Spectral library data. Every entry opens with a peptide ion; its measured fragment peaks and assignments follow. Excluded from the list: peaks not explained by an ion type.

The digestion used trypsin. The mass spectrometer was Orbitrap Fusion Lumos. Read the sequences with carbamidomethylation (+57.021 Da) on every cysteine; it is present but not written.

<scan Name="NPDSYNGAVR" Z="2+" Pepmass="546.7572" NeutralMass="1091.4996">
<ms2>
<p mz="136.075" intensity="11" ann="Imm-Y"/>
<p mz="175.119" intensity="20" ann="y1"/>
<p mz="184.108" intensity="9" ann="a2"/>
<p mz="185.092" intensity="9" ann="PD-CO internal"/>
<p mz="195.076" intensity="15" ann="b2-NH3"/>
<p mz="212.103" intensity="12" ann="b2"/>
<p mz="213.087" intensity="12" ann="PD internal"/>
<p mz="257.159" intensity="2" ann="y2-NH3"/>
<p mz="274.187" intensity="9" ann="y2"/>
<p mz="282.108" intensity="3" ann="PDS-H2O internal"/>
<p mz="300.118" intensity="7" ann="PDS internal"/>
<p mz="309.118" intensity="3" ann="b3-H2O"/>
<p mz="310.103" intensity="17" ann="b3-NH3"/>
<p mz="327.127" intensity="3" ann="b3"/>
<p mz="345.223" intensity="7" ann="y3"/>
<p mz="396.149" intensity="2" ann="b4-H2O"/>
<p mz="397.134" intensity="13" ann="b4-NH3"/>
<p mz="402.245" intensity="40" ann="y4"/>
<p mz="414.163" intensity="3" ann="b4"/>
<p mz="499.263" intensity="13" ann="y5-NH3"/>
<p mz="516.288" intensity="79" ann="y5"/>
<p mz="662.324" intensity="4" ann="y6-NH3"/>
<p mz="679.350" intensity="40" ann="y6"/>
<p mz="748.374" intensity="4" ann="y7-H2O"/>
<p mz="749.361" intensity="4" ann="y7-NH3"/>
<p mz="766.382" intensity="100" ann="y7"/>
<p mz="863.393" intensity="11" ann="y8-H2O"/>
<p mz="881.409" intensity="74" ann="y8"/>
<p mz="960.451" intensity="19" ann="y9-H2O"/>
<p mz="978.461" intensity="60" ann="y9"/>
</ms2>
</scan>
Estimated confidence: very high, 99%

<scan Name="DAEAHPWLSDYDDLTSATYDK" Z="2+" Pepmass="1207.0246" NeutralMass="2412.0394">
<ms2>
<p mz="110.071" intensity="100" ann="Imm-H"/>
<p mz="129.102" intensity="12" ann="y1-H2O"/>
<p mz="130.086" intensity="11" ann="y1-NH3"/>
<p mz="136.075" intensity="16" ann="Imm-Y"/>
<p mz="147.112" intensity="15" ann="y1"/>
<p mz="159.076" intensity="12" ann="a2"/>
<p mz="181.108" intensity="9" ann="AH-CO internal"/>
<p mz="187.071" intensity="15" ann="b2"/>
<p mz="201.087" intensity="7" ann="AE internal"/>
<p mz="209.103" intensity="6" ann="AH internal"/>
<p mz="235.119" intensity="12" ann="HP internal"/>
<p mz="244.130" intensity="5" ann="y2-H2O"/>
<p mz="256.144" intensity="12" ann="PW-CO internal"/>
<p mz="262.139" intensity="37" ann="y2"/>
<p mz="284.138" intensity="22" ann="PW internal"/>
<p mz="316.113" intensity="30" ann="b3"/>
<p mz="338.143" intensity="5" ann="EAH internal"/>
<p mz="387.151" intensity="15" ann="b4"/>
<p mz="394.122" intensity="8" ann="DYD internal"/>
<p mz="397.225" intensity="12" ann="PWL internal"/>
<p mz="425.201" intensity="43" ann="y3"/>
<p mz="496.214" intensity="92" ann="a5"/>
<p mz="524.210" intensity="75" ann="b5"/>
<p mz="526.250" intensity="39" ann="y4"/>
<p mz="597.289" intensity="11" ann="y5"/>
<p mz="621.259" intensity="12" ann="b6"/>
<p mz="684.321" intensity="27" ann="y6"/>
<p mz="785.367" intensity="32" ann="y7"/>
<p mz="807.341" intensity="11" ann="b7"/>
<p mz="892.432" intensity="6" ann="a8"/>
<p mz="898.453" intensity="22" ann="y8"/>
<p mz="920.419" intensity="27" ann="b8"/>
<p mz="996.435" intensity="7" ann="y9-NH3"/>
<p mz="1007.451" intensity="8" ann="b9"/>
<p mz="1013.476" intensity="17" ann="y9"/>
<p mz="1122.479" intensity="9" ann="b10"/>
<p mz="1291.557" intensity="7" ann="y11"/>
<p mz="1493.611" intensity="20" ann="y13"/>
<p mz="1515.598" intensity="24" ann="b13"/>
<p mz="1606.695" intensity="6" ann="y14"/>
<p mz="1628.662" intensity="6" ann="b14"/>
<p mz="1889.842" intensity="5" ann="y16"/>
</ms2>
</scan>
Estimated confidence: very high, 99%